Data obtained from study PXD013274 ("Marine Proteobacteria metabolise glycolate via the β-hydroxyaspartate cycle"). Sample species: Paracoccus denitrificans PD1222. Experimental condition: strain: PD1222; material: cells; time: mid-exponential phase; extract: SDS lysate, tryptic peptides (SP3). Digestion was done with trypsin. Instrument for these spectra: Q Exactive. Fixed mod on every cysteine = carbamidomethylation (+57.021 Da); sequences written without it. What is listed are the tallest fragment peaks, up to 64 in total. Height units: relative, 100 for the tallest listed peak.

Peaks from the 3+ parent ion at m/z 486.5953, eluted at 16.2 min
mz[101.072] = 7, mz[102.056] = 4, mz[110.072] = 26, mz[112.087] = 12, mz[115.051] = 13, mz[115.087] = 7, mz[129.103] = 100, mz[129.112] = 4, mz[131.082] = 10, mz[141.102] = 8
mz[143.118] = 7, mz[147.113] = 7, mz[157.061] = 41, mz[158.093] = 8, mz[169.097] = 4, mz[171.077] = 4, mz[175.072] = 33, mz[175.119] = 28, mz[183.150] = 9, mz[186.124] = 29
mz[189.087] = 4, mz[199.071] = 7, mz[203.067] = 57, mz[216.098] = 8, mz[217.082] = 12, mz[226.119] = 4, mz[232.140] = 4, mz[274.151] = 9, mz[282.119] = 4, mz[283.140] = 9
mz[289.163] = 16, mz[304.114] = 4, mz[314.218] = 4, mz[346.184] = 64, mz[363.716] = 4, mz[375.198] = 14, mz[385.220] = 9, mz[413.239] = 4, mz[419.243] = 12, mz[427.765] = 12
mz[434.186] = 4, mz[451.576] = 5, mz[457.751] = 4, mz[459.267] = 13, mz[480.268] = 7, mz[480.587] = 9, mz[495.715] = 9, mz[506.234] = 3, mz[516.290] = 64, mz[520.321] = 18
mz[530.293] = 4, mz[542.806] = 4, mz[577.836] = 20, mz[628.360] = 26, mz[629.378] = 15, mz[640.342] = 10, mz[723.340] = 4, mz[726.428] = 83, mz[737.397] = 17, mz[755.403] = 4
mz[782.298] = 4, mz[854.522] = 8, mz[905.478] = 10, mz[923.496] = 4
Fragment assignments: 175.12 y1 +R, 232.14 y2 +G, 289.16 y3 +G, 346.18 y4 +G, 459.27 y5 +L, 516.29 y6 +G, 629.38 y7 +L, 726.43 y8 +P, 363.72 y8²⁺, 854.52 y9 +K, 427.77 y9²⁺, 520.32 y11²⁺ +GK, 577.84 y12²⁺ +D, 628.36 y13²⁺ +T, 419.24 y13³⁺, 203.07 b2 +SD, 304.11 b3 +T, 158.09 y1-NH3, 175.07 a2, 115.05 internal-GG, 186.12 internal-GK, 189.09 internal-DT-CO, 199.07 internal-DT-H2O, 217.08 internal-DT, 314.22 internal-GKK, 112.09 imm(R-NH3), 129.11 imm(R)
Candidates:
- SDTDGKKPLGLGGGR, probability 99%
Theoretical neutral mass: 1456.7634 Da; Precursor mass error: +0.5 ppm; Explained intensity: 59%; Backbone bonds with an ion: 12 of 14; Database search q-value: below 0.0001; Protein match: Translation initiation factor IF-2 (infB, A1B587); Protein positions: 2-16; Protein's organism: Paracoccus denitrificans